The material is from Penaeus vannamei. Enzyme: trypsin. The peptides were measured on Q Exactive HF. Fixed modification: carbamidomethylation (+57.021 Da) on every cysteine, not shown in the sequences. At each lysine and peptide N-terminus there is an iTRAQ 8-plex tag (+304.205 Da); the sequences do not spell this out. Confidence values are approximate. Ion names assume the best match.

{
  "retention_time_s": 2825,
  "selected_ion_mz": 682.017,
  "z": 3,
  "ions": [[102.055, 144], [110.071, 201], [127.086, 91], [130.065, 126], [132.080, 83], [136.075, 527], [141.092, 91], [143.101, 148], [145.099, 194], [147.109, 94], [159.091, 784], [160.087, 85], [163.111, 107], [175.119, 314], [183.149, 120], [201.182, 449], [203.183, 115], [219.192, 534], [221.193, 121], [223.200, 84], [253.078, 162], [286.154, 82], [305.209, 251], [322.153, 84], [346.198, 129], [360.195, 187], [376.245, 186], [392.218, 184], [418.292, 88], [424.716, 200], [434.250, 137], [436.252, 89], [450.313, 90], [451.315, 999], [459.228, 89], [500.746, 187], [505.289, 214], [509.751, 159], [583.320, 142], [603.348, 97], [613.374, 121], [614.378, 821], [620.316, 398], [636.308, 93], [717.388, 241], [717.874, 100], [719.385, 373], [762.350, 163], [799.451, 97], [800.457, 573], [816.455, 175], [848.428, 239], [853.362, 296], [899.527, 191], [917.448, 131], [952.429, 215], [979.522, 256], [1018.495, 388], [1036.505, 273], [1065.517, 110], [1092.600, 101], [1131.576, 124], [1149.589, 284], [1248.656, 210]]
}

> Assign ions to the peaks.
y1 +R (175.119), y5 (603.348), y6 +N (717.388), y7 +V (816.455), y8 +Y (979.522), y9 +L (1092.600), b1 +E (434.250), b3 +SD (636.308), b5 +GC (853.362), b6 +V (952.429), b7 +L (1065.517), imm(E) (102.055), imm(Y) (136.075)

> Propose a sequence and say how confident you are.
ESDGCVLYVNSIIDR - 99%

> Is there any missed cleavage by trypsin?
Missed cleavages: none.